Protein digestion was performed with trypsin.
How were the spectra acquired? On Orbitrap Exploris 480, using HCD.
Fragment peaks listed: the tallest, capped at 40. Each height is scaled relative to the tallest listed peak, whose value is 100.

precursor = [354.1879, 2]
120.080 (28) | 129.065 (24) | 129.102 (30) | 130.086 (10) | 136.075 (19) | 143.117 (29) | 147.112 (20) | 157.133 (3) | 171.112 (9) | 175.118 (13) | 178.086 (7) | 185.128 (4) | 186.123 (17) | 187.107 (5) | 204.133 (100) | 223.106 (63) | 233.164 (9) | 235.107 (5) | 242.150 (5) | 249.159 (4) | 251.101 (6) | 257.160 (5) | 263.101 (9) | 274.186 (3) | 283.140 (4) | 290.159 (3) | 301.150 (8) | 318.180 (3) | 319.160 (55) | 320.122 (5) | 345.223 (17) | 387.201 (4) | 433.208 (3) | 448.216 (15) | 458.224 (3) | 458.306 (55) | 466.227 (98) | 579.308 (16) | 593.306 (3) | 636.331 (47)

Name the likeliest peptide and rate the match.
AGIFDGK (99%)

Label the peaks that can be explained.
147.112 y1; 204.133 y2; 319.160 y3; 466.227 y4; 579.308 y5; 290.159 y5^2; 636.331 y6; 129.065 b2; 242.150 b3; 129.102 y1-H2O; 130.086 y1-NH3; 186.123 y2-H2O; 187.107 y2-NH3; 301.150 y3-H2O; 448.216 y4-H2O; 143.117 int(GI-CO); 171.112 int(GI); 235.107 int(FD-CO); 263.101 int(FD); 318.180 int(GIF); 320.122 int(FDG); 433.208 int(GIFD); 120.080 immonium F

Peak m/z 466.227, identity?
You are looking at y4 at m/z 466.227, which corresponds to the last 4 residues (FDGK), charge 1+.

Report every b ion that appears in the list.
b2 and b3.

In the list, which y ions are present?
y1, y2, y3, y4, y5 and y6.